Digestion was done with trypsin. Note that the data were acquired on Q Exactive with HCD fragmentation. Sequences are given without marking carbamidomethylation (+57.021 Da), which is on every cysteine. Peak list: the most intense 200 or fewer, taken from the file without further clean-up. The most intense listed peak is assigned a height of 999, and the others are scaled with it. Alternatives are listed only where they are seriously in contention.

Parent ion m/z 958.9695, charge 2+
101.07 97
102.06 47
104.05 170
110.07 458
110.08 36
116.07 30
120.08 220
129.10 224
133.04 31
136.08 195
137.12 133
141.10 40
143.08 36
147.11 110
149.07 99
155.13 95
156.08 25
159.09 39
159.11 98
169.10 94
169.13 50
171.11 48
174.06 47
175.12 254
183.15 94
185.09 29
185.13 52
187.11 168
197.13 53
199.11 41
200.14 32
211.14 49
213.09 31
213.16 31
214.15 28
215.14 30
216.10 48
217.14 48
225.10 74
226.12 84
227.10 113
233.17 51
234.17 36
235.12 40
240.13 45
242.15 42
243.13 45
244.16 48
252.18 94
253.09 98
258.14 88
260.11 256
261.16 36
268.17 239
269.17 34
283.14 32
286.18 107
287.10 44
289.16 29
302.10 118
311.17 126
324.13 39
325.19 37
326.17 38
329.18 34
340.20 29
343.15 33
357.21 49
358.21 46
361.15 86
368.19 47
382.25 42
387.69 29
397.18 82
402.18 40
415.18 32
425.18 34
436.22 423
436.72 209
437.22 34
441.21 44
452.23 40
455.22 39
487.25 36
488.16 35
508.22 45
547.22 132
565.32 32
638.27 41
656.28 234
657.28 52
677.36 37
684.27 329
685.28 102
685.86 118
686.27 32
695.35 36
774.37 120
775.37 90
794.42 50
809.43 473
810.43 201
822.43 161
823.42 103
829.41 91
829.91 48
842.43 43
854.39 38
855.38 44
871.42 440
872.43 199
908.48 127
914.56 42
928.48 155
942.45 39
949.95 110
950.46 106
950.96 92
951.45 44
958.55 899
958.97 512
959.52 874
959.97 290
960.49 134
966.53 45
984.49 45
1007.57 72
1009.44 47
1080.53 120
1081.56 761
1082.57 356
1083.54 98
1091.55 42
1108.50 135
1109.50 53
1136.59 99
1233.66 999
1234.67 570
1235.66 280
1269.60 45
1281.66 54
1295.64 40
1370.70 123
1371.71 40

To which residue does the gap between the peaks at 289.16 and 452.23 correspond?
The difference is 163.07, which corresponds to tyrosine (Y), residue mass 163.06.

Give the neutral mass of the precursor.
1915.924 Da, which is the difference m/z − 1.00728 multiplied by 2.

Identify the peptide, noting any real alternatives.
  MQTADHPEVVPFLYNR: firm

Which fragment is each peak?
y1	175.12
y2	289.16
y3	452.23
y4	565.32
y6	809.43
y7	908.48
y8	1007.57
y9	1136.59
y10	1233.66
y11	1370.70
y11++	685.86
y14++	829.41
b2	260.11
b3	361.15
b5	547.22
b6	684.27
b9	1009.44
b10	1108.50
y5-NH3	695.35
b3-H2O	343.15
a6	656.28
precursor-H2O++	949.95
precursor++	958.97
ADH internal	324.13
PEV internal	326.17
PFL internal	358.21
immonium Q	101.07
immonium E	102.06
immonium M	104.05
immonium H	110.07
immonium F	120.08
immonium Y	136.08
a6 isotope	657.28
b6 isotope	685.28
y6 isotope	810.43
y14++ isotope	829.91
precursor-H2O++ isotope	950.46
precursor-H2O++ 2nd isotope	950.96
precursor-H2O++ 3rd isotope	951.45
b10 isotope	1109.50
y10 isotope	1234.67
y10 2nd isotope	1235.66